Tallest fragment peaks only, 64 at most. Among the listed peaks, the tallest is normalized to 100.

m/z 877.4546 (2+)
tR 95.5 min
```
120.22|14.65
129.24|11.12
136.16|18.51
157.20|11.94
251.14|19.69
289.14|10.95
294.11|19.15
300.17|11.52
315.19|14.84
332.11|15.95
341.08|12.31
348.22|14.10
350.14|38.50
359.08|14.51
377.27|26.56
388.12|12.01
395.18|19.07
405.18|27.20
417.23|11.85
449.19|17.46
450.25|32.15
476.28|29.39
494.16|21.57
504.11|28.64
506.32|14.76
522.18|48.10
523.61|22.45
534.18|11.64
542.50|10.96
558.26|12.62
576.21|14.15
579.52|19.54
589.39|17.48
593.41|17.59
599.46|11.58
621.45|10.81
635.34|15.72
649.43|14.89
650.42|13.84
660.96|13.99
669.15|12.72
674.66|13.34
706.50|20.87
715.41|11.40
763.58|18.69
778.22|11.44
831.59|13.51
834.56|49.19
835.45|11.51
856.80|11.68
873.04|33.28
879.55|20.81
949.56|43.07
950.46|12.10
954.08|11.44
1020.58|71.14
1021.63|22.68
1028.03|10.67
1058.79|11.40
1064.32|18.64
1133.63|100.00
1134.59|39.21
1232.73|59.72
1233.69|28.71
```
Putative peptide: VGDSYVLADALAEGVFK (very high, 99%)
Chemical formula: C80H124N18O26
Bonds covered: 11 of 16
Protein: Isoleucine--tRNA ligase (ileS, A0AAX3WNY5)
Protein positions: 283-299
Protein's organism: Methylorubrum extorquens
Order not shown by the fragments: V1-G2, D3-S4, L11-A12, G14-V15, F16-K17
Fragment matches:
F immonium: 120.22
a2+ or y1-H2O+: 129.24
Y immonium: 136.16
b2+: 157.20
y2+: 294.11
b4-H2O+: 341.08
b4+: 359.08
y4+: 450.25
a5+: 494.16
b5-H2O+: 504.11
b5+: 522.18
y5+: 579.52
a6+: 593.41
b6+: 621.45
a7+: 706.50
y7+: 763.58
y8+: 834.56
y8+ 13C: 835.45
y9+: 949.56
y9+ 13C: 950.46
y10+: 1020.58
y10+ 13C: 1021.63
y11+: 1133.63
y11+ 13C: 1134.59
y12+: 1232.73
y12+ 13C: 1233.69

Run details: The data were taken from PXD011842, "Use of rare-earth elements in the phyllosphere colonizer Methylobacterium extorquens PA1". The sample comes from Methylorubrum extorquens PA1. Sample details: strain: PA1; material: bacterial cells. The protease used was trypsin. Measured on Orbitrap Fusion (HCD). Fragment masses are of low resolution, good to about 0.5 m/z.